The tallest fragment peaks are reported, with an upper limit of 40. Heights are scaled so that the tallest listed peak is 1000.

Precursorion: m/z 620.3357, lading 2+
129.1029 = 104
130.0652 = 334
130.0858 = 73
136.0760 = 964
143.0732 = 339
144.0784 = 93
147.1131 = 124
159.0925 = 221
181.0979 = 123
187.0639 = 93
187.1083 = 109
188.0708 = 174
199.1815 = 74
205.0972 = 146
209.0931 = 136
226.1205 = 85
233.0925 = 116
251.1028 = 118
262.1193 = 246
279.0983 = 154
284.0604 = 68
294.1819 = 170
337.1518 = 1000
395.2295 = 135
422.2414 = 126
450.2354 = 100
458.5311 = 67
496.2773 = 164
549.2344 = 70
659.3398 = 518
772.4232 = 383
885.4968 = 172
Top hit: EPQLIYTTFK (almost certain, 99%)
Error: +1.7 ppm
Matched intensity: 58%
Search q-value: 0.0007
Precursor neutral mass: 1238.657 Da
Fragment assignments: 129.1029 = y1-H2O, 130.0858 = y1-NH3, 136.0760 = immonium Y, 147.1131 = y1, 209.0931 = b2-H2O, 226.1205 = int(PQ), 294.1819 = y2, 337.1518 = b3-H2O, 395.2295 = y3, 450.2354 = b4-H2O, 496.2773 = y4, 659.3398 = y5, 772.4232 = y6

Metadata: Experimental condition: organism: Plasmodium falciparum; strain: NF54; extract: streptavidin pull-down of biotinylated proteins; method: nanoLC-MS/MS Orbitrap Exploris 480 DDA positive mode. The proteins were cleaved with trypsin. Dissociation method: HCD.